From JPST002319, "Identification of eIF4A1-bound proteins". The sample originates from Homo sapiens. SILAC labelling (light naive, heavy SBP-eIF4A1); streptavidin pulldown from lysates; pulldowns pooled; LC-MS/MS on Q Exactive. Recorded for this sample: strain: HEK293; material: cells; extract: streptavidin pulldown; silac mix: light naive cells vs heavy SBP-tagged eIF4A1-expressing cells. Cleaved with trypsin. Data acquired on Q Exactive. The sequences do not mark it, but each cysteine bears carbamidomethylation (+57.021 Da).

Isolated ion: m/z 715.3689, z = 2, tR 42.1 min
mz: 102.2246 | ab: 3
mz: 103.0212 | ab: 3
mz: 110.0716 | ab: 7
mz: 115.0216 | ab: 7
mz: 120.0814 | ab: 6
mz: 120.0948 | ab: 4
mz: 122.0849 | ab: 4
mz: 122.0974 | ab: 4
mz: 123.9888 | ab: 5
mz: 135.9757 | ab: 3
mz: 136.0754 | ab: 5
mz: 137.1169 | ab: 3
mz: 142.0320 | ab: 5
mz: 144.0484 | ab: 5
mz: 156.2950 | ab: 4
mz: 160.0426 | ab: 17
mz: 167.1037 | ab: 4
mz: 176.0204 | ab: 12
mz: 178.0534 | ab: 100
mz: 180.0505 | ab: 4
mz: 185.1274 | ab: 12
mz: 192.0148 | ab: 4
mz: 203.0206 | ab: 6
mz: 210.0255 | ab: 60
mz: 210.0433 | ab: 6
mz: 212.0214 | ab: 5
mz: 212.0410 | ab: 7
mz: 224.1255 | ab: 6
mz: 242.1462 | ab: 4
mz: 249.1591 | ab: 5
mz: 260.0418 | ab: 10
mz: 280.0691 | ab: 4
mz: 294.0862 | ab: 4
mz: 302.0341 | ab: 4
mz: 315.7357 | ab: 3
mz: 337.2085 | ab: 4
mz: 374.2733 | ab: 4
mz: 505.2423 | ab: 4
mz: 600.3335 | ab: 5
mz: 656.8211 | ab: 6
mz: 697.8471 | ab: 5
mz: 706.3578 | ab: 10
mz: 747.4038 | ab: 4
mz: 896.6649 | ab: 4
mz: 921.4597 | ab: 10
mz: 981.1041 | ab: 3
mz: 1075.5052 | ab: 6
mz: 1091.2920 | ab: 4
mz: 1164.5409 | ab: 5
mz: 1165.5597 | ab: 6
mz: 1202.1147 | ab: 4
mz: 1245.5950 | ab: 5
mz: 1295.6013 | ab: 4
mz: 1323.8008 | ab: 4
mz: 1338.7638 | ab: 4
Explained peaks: 120.0814 F immonium | 185.1274 y1 | 242.1462 y2 | 249.1591 b2-NH3 | 600.3335 y6 | 656.8211 y12-H2O(2+) | 706.3578 p-H2O(2+) | 747.4038 y7 | 921.4597 y9 | 1075.5052 b10 | 1164.5409 y11 | 1245.5950 b12
Best match: VR(+10.01)NESSFSASLGR(+10.01)
Estimated confidence: very high
Molecular formula: C46[13C]12H96N12[15N]8O21 | Precursor error: +0.6 ppm | Intensity explained: 18% | Bond coverage: 7 of 12 | Neutral mass: 1428.723 Da